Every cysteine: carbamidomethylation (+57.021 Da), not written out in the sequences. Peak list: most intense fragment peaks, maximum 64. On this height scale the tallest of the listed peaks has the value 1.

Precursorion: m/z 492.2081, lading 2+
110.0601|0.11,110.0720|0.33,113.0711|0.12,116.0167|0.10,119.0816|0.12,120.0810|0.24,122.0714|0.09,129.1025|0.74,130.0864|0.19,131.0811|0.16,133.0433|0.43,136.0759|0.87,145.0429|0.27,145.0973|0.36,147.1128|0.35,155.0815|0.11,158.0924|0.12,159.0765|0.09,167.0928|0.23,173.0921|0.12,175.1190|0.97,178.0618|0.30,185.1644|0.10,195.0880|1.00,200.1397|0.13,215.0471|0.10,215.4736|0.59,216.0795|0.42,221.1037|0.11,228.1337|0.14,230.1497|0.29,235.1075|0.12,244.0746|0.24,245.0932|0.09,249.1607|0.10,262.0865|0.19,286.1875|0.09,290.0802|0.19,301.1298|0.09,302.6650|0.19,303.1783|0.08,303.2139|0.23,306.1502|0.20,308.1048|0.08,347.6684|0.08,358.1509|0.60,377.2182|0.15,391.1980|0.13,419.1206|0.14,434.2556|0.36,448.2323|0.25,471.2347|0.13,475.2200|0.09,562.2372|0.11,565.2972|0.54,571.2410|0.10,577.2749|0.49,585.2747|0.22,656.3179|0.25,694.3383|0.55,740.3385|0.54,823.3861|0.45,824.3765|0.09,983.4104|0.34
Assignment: CEEMMKR
Conf.: 0.99
Modifications: only the fixed ones
Chemical formula: C37H66N12O13S3
Theoretical neutral mass: 982.4034 Da
Cleavages seen: 6 of 6
Observed mass: 982.402 Da
Specificity: one end was not made by the enzyme
Residues the ladder does not order: none
Fragment assignments: [(175.1190, "y1"), (694.3383, "y5"), (565.2972, "y4"), (823.3861, "y6"), (133.0433, "a1"), (434.2556, "y3"), (983.4104, "precursor"), (303.2139, "y2"), (262.0865, "a2"), (290.0802, "b2"), (419.1206, "b3"), (158.0924, "y1-NH3"), (286.1875, "y2-NH3"), (347.6684, "y5++")]

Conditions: The analysed material came from Brachypodium distachyon. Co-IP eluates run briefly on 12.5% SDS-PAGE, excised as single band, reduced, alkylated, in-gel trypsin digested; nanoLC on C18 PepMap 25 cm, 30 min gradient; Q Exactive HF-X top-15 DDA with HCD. Experimental condition: material: leaf; health: healthy; extract: co-immunoprecipitation eluate, in-gel trypsin digest. enzyme=trypsin. Fragmentation mode: HCD.